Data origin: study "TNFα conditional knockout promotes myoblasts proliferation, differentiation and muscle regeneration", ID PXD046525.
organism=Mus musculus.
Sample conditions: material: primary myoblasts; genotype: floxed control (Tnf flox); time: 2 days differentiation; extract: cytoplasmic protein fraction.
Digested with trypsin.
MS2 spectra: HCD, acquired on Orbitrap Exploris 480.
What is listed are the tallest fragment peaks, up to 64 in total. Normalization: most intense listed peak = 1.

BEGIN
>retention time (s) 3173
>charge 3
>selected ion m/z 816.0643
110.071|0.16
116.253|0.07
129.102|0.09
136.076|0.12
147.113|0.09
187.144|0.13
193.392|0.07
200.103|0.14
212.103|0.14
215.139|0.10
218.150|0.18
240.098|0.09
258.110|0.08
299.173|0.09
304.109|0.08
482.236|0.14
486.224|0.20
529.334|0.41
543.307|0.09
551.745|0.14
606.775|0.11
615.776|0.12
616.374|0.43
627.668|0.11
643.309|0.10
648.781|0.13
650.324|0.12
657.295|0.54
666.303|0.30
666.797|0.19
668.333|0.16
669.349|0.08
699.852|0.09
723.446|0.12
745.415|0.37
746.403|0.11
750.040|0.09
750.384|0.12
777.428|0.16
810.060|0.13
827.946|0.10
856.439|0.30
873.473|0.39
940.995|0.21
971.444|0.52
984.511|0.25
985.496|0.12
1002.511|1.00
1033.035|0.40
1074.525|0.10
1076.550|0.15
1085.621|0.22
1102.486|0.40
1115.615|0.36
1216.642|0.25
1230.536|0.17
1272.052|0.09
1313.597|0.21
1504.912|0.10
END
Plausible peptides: {"SGISHSVTSDMQTIEQESPTLAK": "99%"}
Modifications: none | Formula: C101H168N28O40S | Precursor mass error: +0.7 ppm | Explained intensity: 67% | Bonds covered: 13 of 22 | From protein: ADP-ribosylation factor GTPase-activating protein 3 (Arfgap3, Q9D8S3) | Residues: 314-336 | Organism: Mus musculus | Precursor neutral mass: 2445.171 Da
What each peak is: 110.07 is imm H | 129.10 is y1-H2O | 147.11 is y1 | 187.14 is internal-TI-CO | 215.14 is internal-TI | 218.15 is y2 | 240.10 is internal-EQ-H2O | 258.11 is internal-EQ | 482.24 is b5 | 486.22 is b10++ | 529.33 is y5 | 551.75 is b11++ | 606.78 is b12-H2O++ | 615.78 is b12++ | 616.37 is y6 | 650.32 is b7-H2O | 657.30 is b13-H2O++ | 666.30 is b13++ | 668.33 is b7 | 745.42 is y7 | 810.06 is p-H2O+++ | 856.44 is y8-NH3 | 873.47 is y8 | 971.44 is b10 | 984.51 is y9-H2O | 985.50 is y9-NH3 | 1002.51 is y9 | 1102.49 is b11 | 1216.64 is y11 | 1230.54 is b12 | 1313.60 is b13-H2O